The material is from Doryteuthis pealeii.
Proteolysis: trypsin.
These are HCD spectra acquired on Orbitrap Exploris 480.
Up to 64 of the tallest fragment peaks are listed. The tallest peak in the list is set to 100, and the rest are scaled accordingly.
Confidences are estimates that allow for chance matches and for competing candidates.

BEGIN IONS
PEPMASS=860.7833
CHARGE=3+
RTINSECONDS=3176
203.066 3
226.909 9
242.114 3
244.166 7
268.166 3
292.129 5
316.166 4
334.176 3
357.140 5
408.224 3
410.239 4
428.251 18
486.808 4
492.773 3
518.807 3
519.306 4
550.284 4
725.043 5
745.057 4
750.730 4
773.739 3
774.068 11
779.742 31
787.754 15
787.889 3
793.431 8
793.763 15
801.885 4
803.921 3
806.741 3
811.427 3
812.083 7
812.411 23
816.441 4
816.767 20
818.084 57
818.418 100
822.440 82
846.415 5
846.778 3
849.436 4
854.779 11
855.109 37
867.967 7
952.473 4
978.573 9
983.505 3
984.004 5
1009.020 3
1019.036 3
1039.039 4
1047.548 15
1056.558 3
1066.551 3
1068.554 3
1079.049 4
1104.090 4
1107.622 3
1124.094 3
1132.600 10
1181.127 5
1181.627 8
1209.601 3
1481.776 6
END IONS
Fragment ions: {"408.224": "y3 +FNK", "978.573": "y8", "1107.622": "y9 +E", "1481.776": "y12 +PNY", "867.967": "y14++ +PR", "793.431": "y20+++", "822.440": "y21+++ +S", "203.066": "b2 +DS", "357.140": "b4 +PG", "846.415": "b8", "550.284": "b10++ +PR", "801.885": "b14++", "952.473": "b17++ +STL", "1009.020": "b18++ +I", "1019.036": "y16-NH3++", "1047.548": "y17-NH3++", "1104.090": "y18-NH3++", "1132.600": "y19-NH3++", "1181.127": "y20-NH3++", "818.418": "a8", "854.779": "p-H2O+++", "855.109": "p-NH3+++", "242.114": "int(SPG)", "268.166": "int(PGL)", "334.176": "int(LGY)", "793.763": "y20+++ isotope", "1181.627": "y20-NH3++ isotope"}
Assignment: DSPGLGYRPRPNYESTLIRFNK, 0.90
Monoisotopic mass: 2579.3245 Da; Explained intensity: 55%; Backbone bonds with an ion: 10 of 21; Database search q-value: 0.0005